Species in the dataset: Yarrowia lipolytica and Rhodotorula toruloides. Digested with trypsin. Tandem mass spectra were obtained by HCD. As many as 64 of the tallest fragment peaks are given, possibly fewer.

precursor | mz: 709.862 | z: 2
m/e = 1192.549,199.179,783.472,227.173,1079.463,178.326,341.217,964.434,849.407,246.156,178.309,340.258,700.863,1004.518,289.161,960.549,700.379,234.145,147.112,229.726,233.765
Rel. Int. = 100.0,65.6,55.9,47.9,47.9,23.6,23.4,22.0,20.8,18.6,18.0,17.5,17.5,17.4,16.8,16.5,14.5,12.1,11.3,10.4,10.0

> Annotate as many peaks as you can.
y1 (147.11), a2 (199.18), b2 (227.17), y2 (234.15), b3 (340.26), precursor-H2O^2 (700.86), y7 (849.41), y8 (964.43), y9 (1079.46), y10 (1192.55)

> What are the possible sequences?
LILDDQMVEQSK (0.99)

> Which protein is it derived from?
RHTO0S21e01244g1_1 (RHTO0S_21e01244g, A0A061BFY0, Rhodotorula toruloides), residues 695 to 706 (shared; other genes: 3).

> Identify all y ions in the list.
y1, y2, y7, y8, y9 and y10.

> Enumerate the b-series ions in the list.
b2 and b3.

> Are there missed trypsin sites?
None present.